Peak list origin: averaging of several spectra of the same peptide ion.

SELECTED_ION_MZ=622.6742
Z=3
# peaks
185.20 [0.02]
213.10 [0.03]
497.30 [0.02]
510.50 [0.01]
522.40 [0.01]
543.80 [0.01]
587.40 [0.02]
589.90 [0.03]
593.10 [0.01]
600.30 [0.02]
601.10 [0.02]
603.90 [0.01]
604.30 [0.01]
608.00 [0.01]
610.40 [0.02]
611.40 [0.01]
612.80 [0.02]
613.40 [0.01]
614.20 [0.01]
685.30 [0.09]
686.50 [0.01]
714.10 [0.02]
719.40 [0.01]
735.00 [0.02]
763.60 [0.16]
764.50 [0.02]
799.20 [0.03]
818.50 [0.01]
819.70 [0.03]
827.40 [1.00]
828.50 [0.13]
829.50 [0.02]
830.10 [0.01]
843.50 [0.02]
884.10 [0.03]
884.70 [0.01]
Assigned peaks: 685.30: y12^2, 763.60: y13^2, 827.40: y14^2, 213.10: b2, 610.40: b5, 611.40: b5 13C
Proposed peptide: Q[Gln->pyro-Glu]TQRIKIGDPLLEDTR - fairly confident
Modified residues: cyclisation to pyroglutamate on Q1
Molecular formula: C80H136N24O27
Calculated monoisotopic mass: 1865.0007 Da
Protein's organism: Rattus norvegicus

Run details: The sample was sourced from Rattus norvegicus. The peptide ions were fragmented by CID. MS2 resolution: low (0.5 m/z tolerance).